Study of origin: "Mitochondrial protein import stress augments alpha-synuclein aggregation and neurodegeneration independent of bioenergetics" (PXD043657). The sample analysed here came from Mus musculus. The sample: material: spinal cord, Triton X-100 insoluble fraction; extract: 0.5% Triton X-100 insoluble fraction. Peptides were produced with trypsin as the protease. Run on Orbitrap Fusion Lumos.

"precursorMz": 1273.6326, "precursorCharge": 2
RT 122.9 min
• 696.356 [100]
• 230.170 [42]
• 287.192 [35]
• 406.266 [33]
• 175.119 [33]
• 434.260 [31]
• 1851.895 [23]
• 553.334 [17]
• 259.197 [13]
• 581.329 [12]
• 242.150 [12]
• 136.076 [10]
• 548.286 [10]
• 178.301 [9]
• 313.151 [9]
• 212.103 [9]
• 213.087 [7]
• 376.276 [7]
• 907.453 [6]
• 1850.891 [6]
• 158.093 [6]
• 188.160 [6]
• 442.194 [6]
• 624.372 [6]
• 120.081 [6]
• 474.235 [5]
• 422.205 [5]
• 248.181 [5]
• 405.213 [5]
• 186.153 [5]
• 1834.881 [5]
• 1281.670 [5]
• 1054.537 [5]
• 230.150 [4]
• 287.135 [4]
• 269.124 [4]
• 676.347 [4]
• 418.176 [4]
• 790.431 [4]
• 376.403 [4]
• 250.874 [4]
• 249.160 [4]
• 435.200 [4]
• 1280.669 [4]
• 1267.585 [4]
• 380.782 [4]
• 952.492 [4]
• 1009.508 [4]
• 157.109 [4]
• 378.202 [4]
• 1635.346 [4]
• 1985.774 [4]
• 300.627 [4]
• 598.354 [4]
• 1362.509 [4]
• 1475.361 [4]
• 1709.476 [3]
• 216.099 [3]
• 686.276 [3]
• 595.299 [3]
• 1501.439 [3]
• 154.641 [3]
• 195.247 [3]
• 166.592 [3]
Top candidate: [TMT6plex]-GFFDPNTEENLTYLQLMER
Reliability: 0.99
Molecular formula: C111[13C]4H173N26[15N]O36S; Calculated monoisotopic mass: 2545.2362 Da; Explained intensity: 73%; Cleavages seen: 11 of 18; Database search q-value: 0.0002; From protein: Plectin (Plec, Q9QXS1); Location: 4233-4251; Taxon: Mus musculus; Measured neutral mass: 2545.251 Da
Identified fragments: b4 = 696.356, cleaved tag = 230.170, b1 = 287.192, a2 = 406.266, y1 = 175.119, b2 = 434.260, a3 = 553.334, a1 = 259.197, b3 = 581.329, internal LQ = 242.150, immonium Y = 136.076, y4 = 548.286, internal PNT = 313.151, internal PN = 212.103, internal DP = 213.087, b6 = 907.453, y15 = 1850.891, y1-NH3 = 158.093, internal PNTE = 442.194, immonium F = 120.081, internal YLQ = 405.213, y10 iso1 = 1281.670, y2-NH3 = 287.135, y5 = 676.347, y3-NH3 = 418.176, y3 = 435.200, y10 = 1280.669, y7 = 952.492, y1-H2O = 157.109, internal LTY = 378.202, internal NT = 216.099